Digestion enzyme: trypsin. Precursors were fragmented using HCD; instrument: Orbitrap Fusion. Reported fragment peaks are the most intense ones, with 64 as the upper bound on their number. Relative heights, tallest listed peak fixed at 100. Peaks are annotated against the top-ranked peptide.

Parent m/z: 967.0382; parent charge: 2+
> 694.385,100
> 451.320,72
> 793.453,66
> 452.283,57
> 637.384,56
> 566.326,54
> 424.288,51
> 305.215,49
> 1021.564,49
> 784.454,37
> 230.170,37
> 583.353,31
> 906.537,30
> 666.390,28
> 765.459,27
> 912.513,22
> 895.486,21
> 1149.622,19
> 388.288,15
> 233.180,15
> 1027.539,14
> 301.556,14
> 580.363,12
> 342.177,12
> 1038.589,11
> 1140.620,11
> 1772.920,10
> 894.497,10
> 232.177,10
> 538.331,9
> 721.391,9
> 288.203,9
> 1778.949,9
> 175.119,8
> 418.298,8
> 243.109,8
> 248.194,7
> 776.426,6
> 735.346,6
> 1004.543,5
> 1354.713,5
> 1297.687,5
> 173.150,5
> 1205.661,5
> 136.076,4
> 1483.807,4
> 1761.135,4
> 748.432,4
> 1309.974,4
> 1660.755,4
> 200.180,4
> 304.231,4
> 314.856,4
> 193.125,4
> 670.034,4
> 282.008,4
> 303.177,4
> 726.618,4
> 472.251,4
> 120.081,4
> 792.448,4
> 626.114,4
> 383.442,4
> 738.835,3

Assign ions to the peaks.
120.081: immonium F; 243.109: int(NQ); 305.215: tag ion; 342.177: int(NQV); 424.288: a1; 451.320: y1; 452.283: b1; 538.331: a2; 566.326: b2; 580.363: y2; 637.384: y3; 666.390: a3; 694.385: b3; 765.459: a4; 776.426: b4-NH3; 784.454: y4; 793.453: b4; 894.497: y5-H2O; 895.486: y5-NH3; 906.537: b5; 912.513: y5; 1004.543: b6-NH3; 1021.564: b6; 1027.539: y6; 1140.620: y7; 1149.622: b7

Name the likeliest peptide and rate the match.
[+304.2071]-FNQVLDQFGEK[+304.2071]
Conf.: secure

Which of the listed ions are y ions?
y1, y2, y3, y4, y5, y6 and y7.